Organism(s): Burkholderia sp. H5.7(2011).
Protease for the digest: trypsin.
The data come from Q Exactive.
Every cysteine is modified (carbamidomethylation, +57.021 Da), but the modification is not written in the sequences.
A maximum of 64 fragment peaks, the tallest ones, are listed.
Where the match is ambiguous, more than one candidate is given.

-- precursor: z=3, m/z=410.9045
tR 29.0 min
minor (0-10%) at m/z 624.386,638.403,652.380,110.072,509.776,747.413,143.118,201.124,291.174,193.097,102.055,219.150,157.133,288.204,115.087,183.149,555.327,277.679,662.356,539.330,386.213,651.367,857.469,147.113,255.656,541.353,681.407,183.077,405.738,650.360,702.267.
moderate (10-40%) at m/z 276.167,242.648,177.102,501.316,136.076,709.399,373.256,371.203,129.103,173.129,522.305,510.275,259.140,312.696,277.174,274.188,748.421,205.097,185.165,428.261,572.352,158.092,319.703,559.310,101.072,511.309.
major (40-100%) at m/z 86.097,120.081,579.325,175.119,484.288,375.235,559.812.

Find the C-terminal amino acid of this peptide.
The residue is arginine (R).

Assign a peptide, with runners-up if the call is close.
IVRDPAGFVTR, probability 99%

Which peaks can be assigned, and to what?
{"y1": 175.119, "y2": 276.167, "y3": 375.235, "y4": 522.305, "y5": 579.325, "y6": 650.360, "y7": 747.413, "y9^2": 509.776, "y10^2": 559.310, "b4": 484.288, "b4^2": 242.648, "b5^2": 291.174, "b6": 652.380, "b7": 709.399, "y1-NH3": 158.092, "y2-NH3": 259.140, "a2": 185.165, "a6": 624.386, "a7": 681.407, "int. VT-CO": 173.129, "int. GF-CO": 177.102, "int. VT": 201.124, "int. GF": 205.097, "int. VRD": 371.203, "immonium L/I": 86.097, "immonium F": 120.081}
Probable second peptide in the scan: YKAGELAQVVR, 3+, precursor 411.90. Ions: y2 274.188, y3 373.256, y4 501.316, y5 572.352, b6 662.356